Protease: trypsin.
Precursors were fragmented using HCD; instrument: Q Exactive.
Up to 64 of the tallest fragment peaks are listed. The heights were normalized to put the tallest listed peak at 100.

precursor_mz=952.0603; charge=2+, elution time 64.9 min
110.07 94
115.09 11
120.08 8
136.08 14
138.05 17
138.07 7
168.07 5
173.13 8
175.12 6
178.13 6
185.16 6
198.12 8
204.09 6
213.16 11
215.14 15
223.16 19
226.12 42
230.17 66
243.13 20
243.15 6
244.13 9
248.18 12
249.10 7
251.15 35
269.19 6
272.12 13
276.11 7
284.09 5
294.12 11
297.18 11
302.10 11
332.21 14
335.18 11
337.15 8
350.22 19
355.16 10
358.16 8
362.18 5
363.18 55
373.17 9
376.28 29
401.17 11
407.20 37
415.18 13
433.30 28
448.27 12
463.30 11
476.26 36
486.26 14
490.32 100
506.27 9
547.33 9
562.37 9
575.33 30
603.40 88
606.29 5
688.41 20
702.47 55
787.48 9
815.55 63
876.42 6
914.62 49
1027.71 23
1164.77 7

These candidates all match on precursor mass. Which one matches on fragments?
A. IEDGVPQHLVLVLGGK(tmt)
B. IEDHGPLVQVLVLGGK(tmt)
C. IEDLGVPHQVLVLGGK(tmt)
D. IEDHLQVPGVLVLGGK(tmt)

Best fit: A
Matches among the b and y ions: 13 for A, 9 for B, 9 for C and 9 for D.

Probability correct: 99%
Fragment assignments:
490.32	y3
110.07	immonium H
603.40	y4
230.17	intact tag
815.55	y6
363.18	internal-PQH
702.47	y5
914.62	y7
226.12	internal-PQ
476.26	internal-PQHL
251.15	internal-HL
575.33	internal-PQHLV
376.28	y1
433.30	y2
1027.71	y8
243.13	b2
688.41	internal-PQHLVL
350.22	internal-HLV
223.16	internal-HL-CO
215.14	a2
486.26	b9-H2O^2
415.18	b4
272.12	internal-DGV
213.16	internal-LV
302.10	internal-EDG
463.30	internal-HLVL
401.17	internal-EDGV
358.16	b3
198.12	internal-PQ-CO
1164.77	y9
876.42	b8
185.16	internal-LV-CO
284.09	internal-EDG-H2O